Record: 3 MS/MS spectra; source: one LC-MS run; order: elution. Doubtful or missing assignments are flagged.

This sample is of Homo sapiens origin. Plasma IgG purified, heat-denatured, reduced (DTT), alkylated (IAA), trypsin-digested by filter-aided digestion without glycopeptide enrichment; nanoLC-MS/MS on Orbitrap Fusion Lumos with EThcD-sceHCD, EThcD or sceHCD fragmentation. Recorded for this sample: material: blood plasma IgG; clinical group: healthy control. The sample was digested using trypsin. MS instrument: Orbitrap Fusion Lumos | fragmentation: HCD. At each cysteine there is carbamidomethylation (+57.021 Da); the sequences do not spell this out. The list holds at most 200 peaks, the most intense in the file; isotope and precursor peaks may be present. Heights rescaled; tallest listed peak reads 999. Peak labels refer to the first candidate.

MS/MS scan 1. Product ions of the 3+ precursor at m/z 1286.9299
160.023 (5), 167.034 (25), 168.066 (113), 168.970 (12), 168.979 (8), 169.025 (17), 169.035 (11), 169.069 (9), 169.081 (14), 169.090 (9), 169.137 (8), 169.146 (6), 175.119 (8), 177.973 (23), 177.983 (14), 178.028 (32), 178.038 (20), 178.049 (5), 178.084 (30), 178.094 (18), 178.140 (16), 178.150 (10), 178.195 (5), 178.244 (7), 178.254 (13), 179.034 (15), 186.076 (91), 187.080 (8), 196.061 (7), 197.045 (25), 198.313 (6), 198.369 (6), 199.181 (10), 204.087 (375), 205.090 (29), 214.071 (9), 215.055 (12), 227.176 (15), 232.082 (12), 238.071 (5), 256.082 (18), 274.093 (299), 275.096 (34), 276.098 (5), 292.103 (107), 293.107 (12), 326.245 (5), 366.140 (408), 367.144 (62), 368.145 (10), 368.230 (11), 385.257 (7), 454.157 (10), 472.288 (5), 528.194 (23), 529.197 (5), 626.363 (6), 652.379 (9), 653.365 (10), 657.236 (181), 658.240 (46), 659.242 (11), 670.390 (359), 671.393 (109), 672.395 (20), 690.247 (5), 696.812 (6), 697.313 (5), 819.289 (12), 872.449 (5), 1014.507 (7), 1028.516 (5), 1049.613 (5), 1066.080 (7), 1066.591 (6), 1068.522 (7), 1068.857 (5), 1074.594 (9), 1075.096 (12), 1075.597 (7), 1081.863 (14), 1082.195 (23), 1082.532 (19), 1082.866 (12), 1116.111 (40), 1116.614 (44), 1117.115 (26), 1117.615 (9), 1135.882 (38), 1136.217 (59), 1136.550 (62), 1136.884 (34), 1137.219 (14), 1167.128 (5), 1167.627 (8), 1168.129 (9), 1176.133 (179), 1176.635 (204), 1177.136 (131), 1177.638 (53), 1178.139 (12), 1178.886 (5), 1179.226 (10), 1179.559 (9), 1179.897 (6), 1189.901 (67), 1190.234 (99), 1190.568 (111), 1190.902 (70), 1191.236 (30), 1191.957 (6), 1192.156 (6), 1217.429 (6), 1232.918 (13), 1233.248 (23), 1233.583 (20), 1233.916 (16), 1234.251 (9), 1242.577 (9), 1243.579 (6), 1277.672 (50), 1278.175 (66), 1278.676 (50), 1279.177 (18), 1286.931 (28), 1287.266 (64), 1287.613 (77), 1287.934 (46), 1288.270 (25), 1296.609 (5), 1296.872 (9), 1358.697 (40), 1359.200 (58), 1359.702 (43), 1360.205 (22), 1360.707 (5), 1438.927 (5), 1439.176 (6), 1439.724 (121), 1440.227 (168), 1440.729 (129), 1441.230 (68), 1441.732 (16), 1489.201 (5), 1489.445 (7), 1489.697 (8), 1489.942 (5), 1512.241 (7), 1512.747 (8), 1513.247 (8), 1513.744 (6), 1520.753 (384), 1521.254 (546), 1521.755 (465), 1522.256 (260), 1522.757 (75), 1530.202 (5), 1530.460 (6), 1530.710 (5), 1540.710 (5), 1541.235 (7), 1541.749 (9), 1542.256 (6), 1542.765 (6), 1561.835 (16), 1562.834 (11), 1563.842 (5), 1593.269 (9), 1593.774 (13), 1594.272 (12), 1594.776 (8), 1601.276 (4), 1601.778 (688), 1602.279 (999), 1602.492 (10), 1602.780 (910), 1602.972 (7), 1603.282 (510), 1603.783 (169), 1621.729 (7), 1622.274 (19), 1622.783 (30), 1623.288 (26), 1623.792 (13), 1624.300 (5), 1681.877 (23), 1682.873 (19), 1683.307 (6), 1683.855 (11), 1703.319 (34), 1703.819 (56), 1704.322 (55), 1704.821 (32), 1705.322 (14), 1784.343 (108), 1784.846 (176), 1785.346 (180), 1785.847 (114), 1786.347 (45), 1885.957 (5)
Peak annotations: no ion series assigned
Hits: no reliable match

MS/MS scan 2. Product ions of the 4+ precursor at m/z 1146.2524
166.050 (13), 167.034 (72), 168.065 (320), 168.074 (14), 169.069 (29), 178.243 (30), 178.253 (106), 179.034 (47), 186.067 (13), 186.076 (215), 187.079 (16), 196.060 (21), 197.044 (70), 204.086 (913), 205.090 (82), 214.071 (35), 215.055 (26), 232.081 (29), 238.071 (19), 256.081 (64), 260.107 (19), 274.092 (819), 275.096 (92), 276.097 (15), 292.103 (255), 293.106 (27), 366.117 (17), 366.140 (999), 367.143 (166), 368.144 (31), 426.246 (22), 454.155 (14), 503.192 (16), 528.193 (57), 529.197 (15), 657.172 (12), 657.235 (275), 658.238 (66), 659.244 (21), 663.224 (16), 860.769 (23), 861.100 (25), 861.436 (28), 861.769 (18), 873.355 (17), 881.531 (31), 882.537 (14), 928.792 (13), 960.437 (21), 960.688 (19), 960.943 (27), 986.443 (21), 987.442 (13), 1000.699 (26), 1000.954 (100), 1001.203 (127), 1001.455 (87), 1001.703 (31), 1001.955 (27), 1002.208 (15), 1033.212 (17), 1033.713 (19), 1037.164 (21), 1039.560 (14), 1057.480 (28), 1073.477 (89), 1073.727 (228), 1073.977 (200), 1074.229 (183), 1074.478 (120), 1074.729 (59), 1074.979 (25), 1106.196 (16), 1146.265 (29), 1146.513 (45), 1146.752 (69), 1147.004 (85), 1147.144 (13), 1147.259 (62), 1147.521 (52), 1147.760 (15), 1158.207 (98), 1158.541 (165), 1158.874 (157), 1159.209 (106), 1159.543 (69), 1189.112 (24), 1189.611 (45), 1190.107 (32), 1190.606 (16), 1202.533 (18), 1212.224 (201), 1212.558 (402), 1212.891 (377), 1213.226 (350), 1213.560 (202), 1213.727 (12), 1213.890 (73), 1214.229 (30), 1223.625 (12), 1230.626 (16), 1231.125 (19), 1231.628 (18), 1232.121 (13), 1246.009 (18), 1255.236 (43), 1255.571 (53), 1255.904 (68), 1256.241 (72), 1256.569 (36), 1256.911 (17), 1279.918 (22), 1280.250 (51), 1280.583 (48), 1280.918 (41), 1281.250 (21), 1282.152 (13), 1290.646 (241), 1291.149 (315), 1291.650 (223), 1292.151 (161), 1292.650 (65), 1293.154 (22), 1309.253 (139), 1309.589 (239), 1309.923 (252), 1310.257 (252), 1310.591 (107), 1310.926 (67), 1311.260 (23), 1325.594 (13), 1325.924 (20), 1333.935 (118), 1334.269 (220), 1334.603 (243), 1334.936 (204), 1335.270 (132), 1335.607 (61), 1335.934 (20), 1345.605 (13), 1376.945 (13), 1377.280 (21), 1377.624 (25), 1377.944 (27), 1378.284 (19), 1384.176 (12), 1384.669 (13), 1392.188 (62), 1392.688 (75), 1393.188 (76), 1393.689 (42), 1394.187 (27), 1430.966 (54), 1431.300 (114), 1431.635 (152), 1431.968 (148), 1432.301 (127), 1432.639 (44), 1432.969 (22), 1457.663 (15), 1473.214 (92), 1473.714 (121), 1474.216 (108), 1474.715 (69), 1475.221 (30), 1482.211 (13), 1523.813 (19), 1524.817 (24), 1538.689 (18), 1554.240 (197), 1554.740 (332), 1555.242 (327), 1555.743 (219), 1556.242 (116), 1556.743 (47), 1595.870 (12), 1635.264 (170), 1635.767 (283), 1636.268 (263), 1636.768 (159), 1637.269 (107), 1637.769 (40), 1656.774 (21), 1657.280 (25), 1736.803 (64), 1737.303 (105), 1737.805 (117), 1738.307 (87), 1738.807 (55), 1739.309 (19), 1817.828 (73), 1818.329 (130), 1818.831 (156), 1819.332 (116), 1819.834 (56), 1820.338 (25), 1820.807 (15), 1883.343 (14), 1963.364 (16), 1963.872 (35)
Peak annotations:
426.246	y4
881.531	y8
260.107	b2
503.192	b4
663.224	b5
873.355	b7
986.443	b8
1057.480	b9
1736.803	b15-NH3
168.065	ox HexNAc-2H2O
186.076	ox HexNAc-H2O
204.086	ox HexNAc
274.092	ox NeuAc-H2O
292.103	ox NeuAc
366.140	ox HexHexNAc
528.193	ox Hex2HexNAc
657.235	ox HexHexNAcNeuAc
860.769	Y1^3
1189.112	Y0^2
1290.646	Y1^2
1392.188	Y2^2
1473.214	Y3^2
1554.240	Y4^2
1635.264	Y5^2
169.069	ox HexNAc-2H2O+i
187.079	ox HexNAc-H2O+i
205.090	ox HexNAc+i
275.096	ox NeuAc-H2O+i
276.097	ox NeuAc-H2O+2i
293.106	ox NeuAc+i
367.143	ox HexHexNAc+i
368.144	ox HexHexNAc+2i
529.197	ox Hex2HexNAc+i
658.238	ox HexHexNAcNeuAc+i
659.244	ox HexHexNAcNeuAc+2i
861.100	Y1^3+i
861.436	Y1^3+2i
861.769	Y1^3+3i
882.537	y8+i
987.442	b8+i
1189.611	Y0^2+i
1190.107	Y0^2+2i
1190.606	Y0^2+3i
1291.149	Y1^2+i
1291.650	Y1^2+2i
1292.151	Y1^2+3i
1392.688	Y2^2+i
1393.188	Y2^2+2i
1393.689	Y2^2+3i
1473.714	Y3^2+i
1474.216	Y3^2+2i
1474.715	Y3^2+3i
1554.740	Y4^2+i
1555.242	Y4^2+2i
1555.743	Y4^2+3i
1635.767	Y5^2+i
1636.268	Y5^2+2i
1636.768	Y5^2+3i
1737.805	b15-NH3+i
1738.807	b15-NH3+2i
Hits:
1. VCQDCPLLAPLN(+2204.77)DTRVVHAAK (prob. 0.90)
Order not shown by the fragments: V1-C2, Q3-D4, P6-L7, P10-D13, T14-V17, H18-K21

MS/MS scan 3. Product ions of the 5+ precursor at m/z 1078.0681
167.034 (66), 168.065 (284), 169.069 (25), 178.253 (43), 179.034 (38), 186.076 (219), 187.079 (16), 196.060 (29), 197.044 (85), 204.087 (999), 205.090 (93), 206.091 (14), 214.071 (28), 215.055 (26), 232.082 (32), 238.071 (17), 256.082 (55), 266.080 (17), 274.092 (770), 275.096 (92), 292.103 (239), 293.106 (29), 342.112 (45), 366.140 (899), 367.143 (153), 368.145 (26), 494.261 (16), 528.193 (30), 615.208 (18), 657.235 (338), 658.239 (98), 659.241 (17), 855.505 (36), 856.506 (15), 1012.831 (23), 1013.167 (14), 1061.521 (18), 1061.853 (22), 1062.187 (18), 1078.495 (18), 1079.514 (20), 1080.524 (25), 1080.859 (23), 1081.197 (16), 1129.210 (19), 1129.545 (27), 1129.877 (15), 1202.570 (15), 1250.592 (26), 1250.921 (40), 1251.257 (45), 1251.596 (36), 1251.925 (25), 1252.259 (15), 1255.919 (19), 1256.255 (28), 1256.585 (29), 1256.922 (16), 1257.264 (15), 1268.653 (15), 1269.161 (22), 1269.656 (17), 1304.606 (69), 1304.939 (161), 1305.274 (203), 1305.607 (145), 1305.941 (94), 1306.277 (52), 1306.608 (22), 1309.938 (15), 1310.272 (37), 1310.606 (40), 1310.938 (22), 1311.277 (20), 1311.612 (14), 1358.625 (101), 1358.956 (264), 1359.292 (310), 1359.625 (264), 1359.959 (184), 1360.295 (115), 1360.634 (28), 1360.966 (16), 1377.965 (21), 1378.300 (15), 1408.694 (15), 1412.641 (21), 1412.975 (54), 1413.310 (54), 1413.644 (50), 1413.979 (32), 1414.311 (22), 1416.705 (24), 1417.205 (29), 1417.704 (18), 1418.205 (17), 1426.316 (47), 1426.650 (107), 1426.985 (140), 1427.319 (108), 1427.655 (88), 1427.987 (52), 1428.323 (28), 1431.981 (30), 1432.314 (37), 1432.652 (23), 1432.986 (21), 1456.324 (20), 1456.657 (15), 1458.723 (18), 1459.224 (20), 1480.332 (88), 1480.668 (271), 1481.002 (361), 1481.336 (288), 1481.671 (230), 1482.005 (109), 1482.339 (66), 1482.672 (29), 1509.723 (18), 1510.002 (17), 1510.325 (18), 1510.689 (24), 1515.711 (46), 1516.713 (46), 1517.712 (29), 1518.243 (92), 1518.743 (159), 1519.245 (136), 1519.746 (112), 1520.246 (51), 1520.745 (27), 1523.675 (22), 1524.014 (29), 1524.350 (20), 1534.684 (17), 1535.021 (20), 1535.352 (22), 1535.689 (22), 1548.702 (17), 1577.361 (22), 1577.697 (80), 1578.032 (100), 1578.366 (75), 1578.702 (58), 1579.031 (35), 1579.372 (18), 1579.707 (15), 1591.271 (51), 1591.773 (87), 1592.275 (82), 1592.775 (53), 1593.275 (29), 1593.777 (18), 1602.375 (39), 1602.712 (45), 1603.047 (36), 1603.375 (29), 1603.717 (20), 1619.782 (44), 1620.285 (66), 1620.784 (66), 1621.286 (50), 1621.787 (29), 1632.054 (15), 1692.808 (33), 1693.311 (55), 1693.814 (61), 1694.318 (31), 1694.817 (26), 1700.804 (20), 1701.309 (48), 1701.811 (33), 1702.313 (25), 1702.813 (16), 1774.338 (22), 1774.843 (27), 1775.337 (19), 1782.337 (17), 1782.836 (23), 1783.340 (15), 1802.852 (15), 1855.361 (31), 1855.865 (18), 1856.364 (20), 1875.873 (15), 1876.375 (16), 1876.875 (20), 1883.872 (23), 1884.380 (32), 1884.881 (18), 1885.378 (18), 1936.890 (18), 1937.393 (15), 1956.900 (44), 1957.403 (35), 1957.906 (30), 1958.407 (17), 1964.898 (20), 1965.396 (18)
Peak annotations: no ion series assigned
Hits: no reliable match